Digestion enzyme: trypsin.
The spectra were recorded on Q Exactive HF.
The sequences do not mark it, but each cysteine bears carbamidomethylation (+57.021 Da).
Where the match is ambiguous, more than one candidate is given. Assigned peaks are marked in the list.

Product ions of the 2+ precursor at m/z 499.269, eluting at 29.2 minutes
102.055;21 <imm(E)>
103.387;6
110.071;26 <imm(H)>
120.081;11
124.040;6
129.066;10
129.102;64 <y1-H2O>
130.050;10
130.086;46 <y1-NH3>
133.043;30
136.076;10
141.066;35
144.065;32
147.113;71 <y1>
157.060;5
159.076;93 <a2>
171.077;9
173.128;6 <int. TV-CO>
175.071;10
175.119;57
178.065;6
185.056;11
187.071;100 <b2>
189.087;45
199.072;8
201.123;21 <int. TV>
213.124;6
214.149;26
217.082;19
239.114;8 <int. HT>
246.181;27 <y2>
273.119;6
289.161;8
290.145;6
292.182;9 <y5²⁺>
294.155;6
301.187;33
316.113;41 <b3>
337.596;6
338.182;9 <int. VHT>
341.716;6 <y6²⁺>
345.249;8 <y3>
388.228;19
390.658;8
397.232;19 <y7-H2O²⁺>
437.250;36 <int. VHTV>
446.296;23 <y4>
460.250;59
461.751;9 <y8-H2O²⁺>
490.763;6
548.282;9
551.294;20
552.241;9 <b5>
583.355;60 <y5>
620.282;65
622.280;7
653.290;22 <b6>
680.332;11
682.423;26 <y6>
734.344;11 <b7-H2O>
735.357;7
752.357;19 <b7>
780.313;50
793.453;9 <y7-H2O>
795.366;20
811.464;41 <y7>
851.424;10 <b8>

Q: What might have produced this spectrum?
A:
1) GEEVHTVVK: 99%